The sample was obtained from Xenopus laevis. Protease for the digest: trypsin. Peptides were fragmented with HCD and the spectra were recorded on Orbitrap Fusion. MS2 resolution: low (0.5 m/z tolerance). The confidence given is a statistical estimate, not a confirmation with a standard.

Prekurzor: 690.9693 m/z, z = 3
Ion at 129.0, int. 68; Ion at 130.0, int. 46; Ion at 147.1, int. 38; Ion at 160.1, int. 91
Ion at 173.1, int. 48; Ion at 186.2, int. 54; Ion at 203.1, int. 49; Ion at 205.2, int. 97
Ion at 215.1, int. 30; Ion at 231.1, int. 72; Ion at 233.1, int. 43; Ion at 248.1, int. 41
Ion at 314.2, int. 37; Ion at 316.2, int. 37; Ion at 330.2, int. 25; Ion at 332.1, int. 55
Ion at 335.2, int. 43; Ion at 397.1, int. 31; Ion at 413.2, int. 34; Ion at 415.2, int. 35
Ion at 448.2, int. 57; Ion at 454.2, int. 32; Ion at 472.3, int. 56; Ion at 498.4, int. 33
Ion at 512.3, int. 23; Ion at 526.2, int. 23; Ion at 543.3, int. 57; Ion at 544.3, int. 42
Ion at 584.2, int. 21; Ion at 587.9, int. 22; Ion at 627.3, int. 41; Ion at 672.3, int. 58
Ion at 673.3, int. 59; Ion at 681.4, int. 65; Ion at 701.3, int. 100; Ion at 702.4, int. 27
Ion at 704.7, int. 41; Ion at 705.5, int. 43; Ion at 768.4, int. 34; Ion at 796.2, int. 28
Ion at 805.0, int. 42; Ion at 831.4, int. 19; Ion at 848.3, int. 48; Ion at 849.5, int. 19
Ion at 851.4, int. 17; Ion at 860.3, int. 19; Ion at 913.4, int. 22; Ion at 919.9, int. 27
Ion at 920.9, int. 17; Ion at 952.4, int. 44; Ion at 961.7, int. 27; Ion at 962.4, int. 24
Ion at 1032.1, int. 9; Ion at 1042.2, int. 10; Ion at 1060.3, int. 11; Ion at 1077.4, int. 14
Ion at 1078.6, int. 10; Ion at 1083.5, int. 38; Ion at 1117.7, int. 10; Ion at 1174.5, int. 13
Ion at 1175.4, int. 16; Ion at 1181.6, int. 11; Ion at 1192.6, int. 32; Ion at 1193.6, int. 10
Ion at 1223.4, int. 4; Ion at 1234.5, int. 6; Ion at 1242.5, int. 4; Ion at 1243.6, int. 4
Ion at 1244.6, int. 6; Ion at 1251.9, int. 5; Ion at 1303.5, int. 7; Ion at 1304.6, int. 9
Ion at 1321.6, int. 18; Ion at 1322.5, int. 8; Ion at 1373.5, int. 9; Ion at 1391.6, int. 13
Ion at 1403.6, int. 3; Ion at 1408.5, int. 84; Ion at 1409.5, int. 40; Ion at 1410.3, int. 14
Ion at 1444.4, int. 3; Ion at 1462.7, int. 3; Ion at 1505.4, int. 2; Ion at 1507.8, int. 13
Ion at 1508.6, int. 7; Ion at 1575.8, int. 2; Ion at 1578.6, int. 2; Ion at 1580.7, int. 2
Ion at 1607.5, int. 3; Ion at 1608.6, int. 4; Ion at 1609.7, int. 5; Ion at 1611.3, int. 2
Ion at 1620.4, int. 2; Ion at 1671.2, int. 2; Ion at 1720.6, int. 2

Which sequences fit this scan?
MTTETVSEDDNFGTAHSTK, probability 0.99

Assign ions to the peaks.
y1-H2O (129.0), y1 (147.1), a2 (205.2), b2-H2O (215.1), b2 (233.1), y2 (248.1), b3-H2O (316.2), y3 (335.2), y4 (472.3), y5-NH3 (526.2), y5 (543.3), y11-H2O++ (587.9), y7 (701.3), y7 13C (702.4), y13++ (704.7), y15++ (805.0), y8-NH3 (831.4), y8 (848.3), y8 13C (849.5), a8 (851.4), y17++ (919.9), y18-H2O++ (961.7), y9 (962.4), y10 (1077.4), y10 13C (1078.6), y11-H2O (1174.5), y11-NH3 (1175.4), y11 (1192.6), y11 13C (1193.6), b11 (1223.4), y12-H2O (1303.5), y12-NH3 (1304.6), y12 (1321.6), y12 13C (1322.5), y13 (1408.5), y13 13C (1409.5), y14 (1507.8), y14 13C (1508.6), y15 (1608.6), y15 13C (1609.7)

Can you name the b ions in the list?
b2 and b11.

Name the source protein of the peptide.
EIF-2-alpha kinase activator GCN1-like (gcn1.S, A0A8J0UA78), residues 1850 to 1868 (not unique: other genes encoding it, 1).

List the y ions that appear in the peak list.
y1, y2, y3, y4, y5, y7, y8, y9, y10, y11, y12, y13, y14, y15 and y17.

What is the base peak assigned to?
m/z 701.3 = y7; the last 7 residues (GTAHSTK), charge 1+.